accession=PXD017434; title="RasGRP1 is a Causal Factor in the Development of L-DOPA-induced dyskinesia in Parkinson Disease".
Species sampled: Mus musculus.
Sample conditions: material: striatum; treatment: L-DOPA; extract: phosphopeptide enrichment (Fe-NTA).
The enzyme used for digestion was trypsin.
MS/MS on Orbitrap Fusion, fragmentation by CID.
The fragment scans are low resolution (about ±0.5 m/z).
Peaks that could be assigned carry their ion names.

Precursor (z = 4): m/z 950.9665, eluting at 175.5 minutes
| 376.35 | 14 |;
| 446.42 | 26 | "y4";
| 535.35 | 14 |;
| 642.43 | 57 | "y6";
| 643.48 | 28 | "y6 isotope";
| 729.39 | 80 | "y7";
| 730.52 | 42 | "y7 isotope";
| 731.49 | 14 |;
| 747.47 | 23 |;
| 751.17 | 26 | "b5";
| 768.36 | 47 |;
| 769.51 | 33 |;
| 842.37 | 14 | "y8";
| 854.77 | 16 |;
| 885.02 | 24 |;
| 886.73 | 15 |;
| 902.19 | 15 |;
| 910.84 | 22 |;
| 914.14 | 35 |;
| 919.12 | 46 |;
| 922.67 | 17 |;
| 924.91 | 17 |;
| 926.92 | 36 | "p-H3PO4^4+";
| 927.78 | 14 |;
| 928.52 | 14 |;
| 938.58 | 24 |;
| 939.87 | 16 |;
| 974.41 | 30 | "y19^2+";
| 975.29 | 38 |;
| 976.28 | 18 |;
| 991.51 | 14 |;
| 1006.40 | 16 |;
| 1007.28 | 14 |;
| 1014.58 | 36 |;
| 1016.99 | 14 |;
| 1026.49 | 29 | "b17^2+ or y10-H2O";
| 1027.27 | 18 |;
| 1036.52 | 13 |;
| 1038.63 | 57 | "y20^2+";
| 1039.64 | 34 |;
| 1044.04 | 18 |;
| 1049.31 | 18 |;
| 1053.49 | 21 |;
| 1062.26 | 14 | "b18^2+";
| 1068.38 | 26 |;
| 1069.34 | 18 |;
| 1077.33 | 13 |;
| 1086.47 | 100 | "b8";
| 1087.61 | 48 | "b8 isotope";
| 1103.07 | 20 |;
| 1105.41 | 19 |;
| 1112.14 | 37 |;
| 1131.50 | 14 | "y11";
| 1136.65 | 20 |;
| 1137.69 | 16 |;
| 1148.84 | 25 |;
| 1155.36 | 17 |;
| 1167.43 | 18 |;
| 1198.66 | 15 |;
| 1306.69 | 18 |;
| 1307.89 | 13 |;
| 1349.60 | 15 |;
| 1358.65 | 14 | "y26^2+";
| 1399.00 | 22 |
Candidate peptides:
1. [TMT6plex]-SS[Phospho]PGLYTAPVQDSLQPTAVSPTYSSDISPVSPSR (low, 50%)
2. [TMT6plex]-SSPGLY[Phospho]TAPVQDSLQPTAVSPTYSSDISPVSPSR (very low, 30%)
3. [TMT6plex]-S[Phospho]SPGLYTAPVQDSLQPTAVSPTYSSDISPVSPSR (very low, 5%)
4. another sequence or form (very low, 15%)
Protein: Synaptopodin (Synpo, Q8CC35)
Species: Mus musculus